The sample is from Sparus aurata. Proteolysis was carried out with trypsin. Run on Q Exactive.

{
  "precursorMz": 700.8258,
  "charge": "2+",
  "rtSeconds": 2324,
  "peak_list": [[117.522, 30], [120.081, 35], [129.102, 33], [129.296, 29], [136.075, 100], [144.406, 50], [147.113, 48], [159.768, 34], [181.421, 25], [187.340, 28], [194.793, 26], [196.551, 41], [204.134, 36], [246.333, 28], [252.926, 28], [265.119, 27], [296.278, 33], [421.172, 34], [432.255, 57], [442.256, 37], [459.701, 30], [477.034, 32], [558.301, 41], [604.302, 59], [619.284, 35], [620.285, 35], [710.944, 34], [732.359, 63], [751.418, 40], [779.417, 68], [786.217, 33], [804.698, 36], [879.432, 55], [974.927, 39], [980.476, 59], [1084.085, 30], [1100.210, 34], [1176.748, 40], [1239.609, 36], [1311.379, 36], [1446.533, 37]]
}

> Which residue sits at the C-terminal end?
R, that is, arginine.

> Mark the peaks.
120.081 -> immonium F, 136.075 -> immonium Y, 265.119 -> a2, 421.172 -> b3, 432.255 -> y4, 604.302 -> y6, 619.284 -> y11++, 732.359 -> y7, 879.432 -> y8, 980.476 -> y9

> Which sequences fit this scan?
YEQTFQGDASVR [very high]